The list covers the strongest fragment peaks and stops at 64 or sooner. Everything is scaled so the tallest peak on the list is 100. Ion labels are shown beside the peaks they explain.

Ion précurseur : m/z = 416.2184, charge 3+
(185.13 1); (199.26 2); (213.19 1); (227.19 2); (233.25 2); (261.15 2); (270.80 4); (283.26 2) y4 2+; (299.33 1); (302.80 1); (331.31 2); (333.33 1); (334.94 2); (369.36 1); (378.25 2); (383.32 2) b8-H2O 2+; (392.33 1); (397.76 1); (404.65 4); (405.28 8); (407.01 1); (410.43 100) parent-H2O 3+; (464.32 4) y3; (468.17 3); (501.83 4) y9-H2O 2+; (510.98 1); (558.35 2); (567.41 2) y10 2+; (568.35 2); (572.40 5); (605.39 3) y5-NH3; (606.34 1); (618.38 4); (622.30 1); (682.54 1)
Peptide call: LLHGFGGTMWK (confident, 99%)
Mods: none; Calculated monoisotopic mass: 1245.6328 Da; Precursor error: +0.4 ppm; Matched intensity: 66%; Bond coverage: 3 of 10; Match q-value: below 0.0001; Observed mass: 1245.633 Da

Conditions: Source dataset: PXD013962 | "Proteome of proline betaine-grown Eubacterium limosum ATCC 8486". Organism: Eubacterium limosum. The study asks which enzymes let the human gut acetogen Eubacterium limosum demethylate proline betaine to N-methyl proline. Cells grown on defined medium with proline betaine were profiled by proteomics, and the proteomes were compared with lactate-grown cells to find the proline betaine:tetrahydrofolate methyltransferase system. Cleaved with trypsin. Instrument of acquisition: Orbitrap Fusion. Expect fragment mass errors of up to 0.5 m/z.